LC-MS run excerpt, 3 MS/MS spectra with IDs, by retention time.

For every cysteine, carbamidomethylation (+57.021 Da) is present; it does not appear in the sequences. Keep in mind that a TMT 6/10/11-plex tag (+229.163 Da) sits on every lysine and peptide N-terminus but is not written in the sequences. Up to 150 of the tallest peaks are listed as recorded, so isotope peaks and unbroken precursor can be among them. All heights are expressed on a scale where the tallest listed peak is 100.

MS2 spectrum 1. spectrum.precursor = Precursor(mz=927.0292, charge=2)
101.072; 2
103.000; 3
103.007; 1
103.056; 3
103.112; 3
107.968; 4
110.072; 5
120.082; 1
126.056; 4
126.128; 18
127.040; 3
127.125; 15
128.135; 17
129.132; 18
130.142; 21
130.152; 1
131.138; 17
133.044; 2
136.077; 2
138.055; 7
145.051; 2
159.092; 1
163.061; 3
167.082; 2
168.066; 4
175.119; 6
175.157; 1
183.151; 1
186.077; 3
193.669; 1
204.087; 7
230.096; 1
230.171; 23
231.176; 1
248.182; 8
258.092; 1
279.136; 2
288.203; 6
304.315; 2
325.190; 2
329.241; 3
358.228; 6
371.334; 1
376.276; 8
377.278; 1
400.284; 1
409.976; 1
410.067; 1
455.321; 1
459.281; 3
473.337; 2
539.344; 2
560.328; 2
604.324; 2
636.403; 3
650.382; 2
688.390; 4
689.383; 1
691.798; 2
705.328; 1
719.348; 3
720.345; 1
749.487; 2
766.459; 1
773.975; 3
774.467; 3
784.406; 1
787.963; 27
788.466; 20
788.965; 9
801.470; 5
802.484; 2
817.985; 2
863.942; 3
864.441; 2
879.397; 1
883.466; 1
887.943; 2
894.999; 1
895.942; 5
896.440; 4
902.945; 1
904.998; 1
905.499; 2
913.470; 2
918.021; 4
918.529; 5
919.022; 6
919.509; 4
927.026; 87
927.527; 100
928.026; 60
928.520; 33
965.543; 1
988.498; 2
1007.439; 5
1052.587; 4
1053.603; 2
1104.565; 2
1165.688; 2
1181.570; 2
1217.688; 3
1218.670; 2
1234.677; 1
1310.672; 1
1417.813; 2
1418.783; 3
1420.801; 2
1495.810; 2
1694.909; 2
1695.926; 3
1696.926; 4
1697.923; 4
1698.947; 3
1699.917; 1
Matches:
1. QTTQISSELKPY (99%)
Calculated monoisotopic mass: 1852.0348 Da
Bonds covered: 9 of 11
Measured neutral mass: 1852.044 Da
Marked peaks: 101.072 is imm. Q; 126.128 is tag reporter; 127.125 is tag reporter; 128.135 is tag reporter; 129.132 is tag reporter; 130.142 is tag reporter; 131.138 is tag reporter; 136.077 is imm. Y; 230.171 is tag ion; 231.176 is tag ion 13C; 279.136 is y2; 358.228 is b1; 459.281 is b2; 560.328 is b3; 636.403 is y3; 688.390 is b4; 689.383 is y10-NH3++; 749.487 is y4; 787.963 is b10++; 788.466 is b10++ 13C; 788.965 is b10++ 13C2; 801.470 is b5; 918.021 is parent-H2O++; 918.529 is parent-NH3++; 919.022 is parent-NH3++ 13C; 927.026 is parent++; 927.527 is parent++ 13C; 928.026 is parent++ 13C2; 928.520 is parent++ 13C3; 965.543 is y6; 1052.587 is y7; 1104.565 is b8; 1165.688 is y8; 1217.688 is b9; 1495.810 is y11

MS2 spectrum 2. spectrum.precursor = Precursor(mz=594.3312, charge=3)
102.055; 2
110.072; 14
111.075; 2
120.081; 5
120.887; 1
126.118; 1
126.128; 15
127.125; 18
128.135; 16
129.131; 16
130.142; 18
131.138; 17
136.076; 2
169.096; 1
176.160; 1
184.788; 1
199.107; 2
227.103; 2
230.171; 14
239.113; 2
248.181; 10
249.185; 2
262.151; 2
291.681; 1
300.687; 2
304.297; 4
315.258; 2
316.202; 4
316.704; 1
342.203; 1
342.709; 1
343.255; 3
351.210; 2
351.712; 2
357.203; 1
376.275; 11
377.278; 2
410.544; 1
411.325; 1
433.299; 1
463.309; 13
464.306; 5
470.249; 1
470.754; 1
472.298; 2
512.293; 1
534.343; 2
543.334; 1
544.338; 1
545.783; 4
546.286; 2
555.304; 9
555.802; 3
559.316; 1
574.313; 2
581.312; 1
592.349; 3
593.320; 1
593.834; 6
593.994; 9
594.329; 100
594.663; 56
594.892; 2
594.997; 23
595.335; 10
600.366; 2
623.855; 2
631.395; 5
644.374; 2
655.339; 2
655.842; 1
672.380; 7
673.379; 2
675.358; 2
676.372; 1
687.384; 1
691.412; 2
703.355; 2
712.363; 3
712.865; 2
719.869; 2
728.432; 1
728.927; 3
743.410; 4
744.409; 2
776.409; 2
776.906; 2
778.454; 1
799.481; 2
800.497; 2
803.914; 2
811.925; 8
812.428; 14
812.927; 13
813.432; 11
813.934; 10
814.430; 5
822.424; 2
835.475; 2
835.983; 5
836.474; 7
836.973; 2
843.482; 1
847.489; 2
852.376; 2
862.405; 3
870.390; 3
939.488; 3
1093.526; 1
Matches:
1. LEAEAVPEVSEK + a sodium ion in place of a proton (+21.982 Da) (site open) (90%)
Measured neutral mass: 1779.972 Da
Marked peaks: 102.055 is imm. E; 126.118 is tag reporter; 126.128 is tag reporter; 127.125 is tag reporter; 128.135 is tag reporter; 129.131 is tag reporter; 130.142 is tag reporter; 131.138 is tag reporter; 230.171 is tag ion; 315.258 is a1; 343.255 is b1; 376.275 is y1; 377.278 is y1 13C; 470.249 is y6++; 470.754 is y6++ 13C; 472.298 is b2; 543.334 is b3; 555.304 is y8++; 555.802 is y8++ 13C; 592.349 is y3; 594.329 is parent+++; 594.663 is parent+++ 13C; 594.997 is parent+++ 13C2; 595.335 is parent+++ 13C3; 655.339 is y10++; 655.842 is y10++ 13C; 672.380 is b4; 673.379 is b4 13C; 691.412 is y4; 719.869 is y11++; 743.410 is b5; 744.409 is b5 13C; 939.488 is y6

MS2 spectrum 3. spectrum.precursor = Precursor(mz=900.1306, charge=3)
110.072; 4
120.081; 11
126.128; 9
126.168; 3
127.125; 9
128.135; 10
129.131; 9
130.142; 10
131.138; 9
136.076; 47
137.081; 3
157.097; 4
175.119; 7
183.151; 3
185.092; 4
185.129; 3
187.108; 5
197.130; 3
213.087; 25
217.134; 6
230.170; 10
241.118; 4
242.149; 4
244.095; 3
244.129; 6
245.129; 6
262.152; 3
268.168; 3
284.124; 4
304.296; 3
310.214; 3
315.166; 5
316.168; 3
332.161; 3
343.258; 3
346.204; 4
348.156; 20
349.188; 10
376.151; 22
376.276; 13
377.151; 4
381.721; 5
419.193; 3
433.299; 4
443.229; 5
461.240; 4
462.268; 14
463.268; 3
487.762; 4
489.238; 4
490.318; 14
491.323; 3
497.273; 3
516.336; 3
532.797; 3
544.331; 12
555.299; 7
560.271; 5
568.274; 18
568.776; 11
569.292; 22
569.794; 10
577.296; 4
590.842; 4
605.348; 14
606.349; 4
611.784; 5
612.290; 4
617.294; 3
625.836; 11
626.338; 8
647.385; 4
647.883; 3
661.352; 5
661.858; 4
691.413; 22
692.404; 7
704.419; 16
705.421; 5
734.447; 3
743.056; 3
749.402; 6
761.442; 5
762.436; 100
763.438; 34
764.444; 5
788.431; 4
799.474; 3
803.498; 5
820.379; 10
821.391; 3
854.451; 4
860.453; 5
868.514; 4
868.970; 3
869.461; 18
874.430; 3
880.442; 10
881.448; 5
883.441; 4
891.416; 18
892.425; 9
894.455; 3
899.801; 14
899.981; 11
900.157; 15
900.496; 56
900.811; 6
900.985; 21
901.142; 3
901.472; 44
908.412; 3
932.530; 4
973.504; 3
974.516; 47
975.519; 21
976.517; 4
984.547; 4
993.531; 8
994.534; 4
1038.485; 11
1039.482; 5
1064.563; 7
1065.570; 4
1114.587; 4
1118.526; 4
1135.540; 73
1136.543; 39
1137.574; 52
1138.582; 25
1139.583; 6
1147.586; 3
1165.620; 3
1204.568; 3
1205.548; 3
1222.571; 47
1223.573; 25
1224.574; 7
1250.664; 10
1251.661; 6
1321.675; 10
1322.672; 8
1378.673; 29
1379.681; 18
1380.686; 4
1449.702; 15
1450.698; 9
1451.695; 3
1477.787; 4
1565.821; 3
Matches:
1. QDYLMLATLDENEEVVDGGK with an M+1 precursor (90%)
Calculated monoisotopic mass: 2696.3621 Da
Bonds covered: 12 of 19
Measured neutral mass: 2697.370 Da (M+1 peak)
Marked peaks: 126.128 is tag reporter; 127.125 is tag reporter; 128.135 is tag reporter; 129.131 is tag reporter; 130.142 is tag reporter; 131.138 is tag reporter; 136.076 is imm. Y; 137.081 is imm. Y 13C; 230.170 is tag ion; 376.276 is y1; 433.299 is y2; 490.318 is y3; 491.323 is y3 13C; 605.348 is y4; 606.349 is y4 13C; 704.419 is y5; 705.421 is y5 13C; 749.402 is b4; 803.498 is y6; 880.442 is b5; 881.448 is b5 13C; 899.801 is parent+++; 932.530 is y7; 993.531 is b6; 994.534 is b6 13C; 1064.563 is b7; 1065.570 is b7 13C; 1147.586 is b8-H2O; 1165.620 is b8

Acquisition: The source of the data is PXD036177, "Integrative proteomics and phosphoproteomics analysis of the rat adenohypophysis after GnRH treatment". The sample was taken from Rattus norvegicus. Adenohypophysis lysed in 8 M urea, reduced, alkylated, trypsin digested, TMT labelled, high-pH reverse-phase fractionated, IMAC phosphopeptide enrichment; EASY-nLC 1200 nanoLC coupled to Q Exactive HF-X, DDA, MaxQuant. Recorded for this sample: material: adenohypophysis; multiplexed conditions: negative control and GnRH (gonadorelin) treated. The peptides come from proteins digested with trypsin. The technique used to fragment the peptides was HCD.